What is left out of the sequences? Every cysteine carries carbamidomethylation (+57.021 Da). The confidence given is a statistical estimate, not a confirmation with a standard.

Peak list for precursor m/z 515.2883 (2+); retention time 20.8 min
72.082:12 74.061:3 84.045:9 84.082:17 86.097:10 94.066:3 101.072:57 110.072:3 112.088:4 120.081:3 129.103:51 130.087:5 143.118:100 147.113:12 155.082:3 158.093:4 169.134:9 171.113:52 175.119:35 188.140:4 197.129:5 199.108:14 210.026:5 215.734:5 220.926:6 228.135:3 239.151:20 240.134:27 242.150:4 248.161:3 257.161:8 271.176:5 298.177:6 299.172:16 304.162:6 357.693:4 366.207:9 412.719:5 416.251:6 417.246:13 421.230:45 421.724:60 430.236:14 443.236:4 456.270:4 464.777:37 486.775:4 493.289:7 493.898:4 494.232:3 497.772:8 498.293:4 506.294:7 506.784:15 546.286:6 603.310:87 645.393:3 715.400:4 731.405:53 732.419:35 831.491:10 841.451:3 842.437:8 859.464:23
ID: GIQKGEIER (99%)
Chemical formula: C43H76N14O15; Calculated mass: 1028.5615 Da; Mass error: +0.6 ppm; Cleavages seen: 8 of 8; Protein: Elongation factor Tu, chloroplastic (tufA, D1J725); Protein positions: 291-299; Measured neutral mass: 1028.562 Da
Fragment matches:
84.045 → imm. E-H2O
84.082 → imm. K-NH3
86.097 → imm. L/I
101.072 → imm. Q
112.088 → imm. R-NH3
143.118 → a2
158.093 → y1-NH3
171.113 → b2
175.119 → y1
242.150 → int IQ
257.161 → int QK
271.176 → a3
299.172 → b3
304.162 → y2
357.693 → y6-NH3^2
366.207 → y6^2
417.246 → y3
421.230 → y7-H2O^2
421.724 → y7-NH3^2
430.236 → y7^2
486.775 → y8^2
546.286 → y4
603.310 → y5
731.405 → y6
841.451 → y7-H2O
842.437 → y7-NH3
859.464 → y7

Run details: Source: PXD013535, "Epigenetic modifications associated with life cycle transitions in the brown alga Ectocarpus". Organism(s): Ectocarpus siliculosus. Sample details: strain: Ec32; material: histones from isolated nuclei; extract: acid-extracted histones, SDS-PAGE gel band, protease digest. Proteins were proteolysed with trypsin. MS/MS on Q Exactive HF-X, fragmentation by HCD.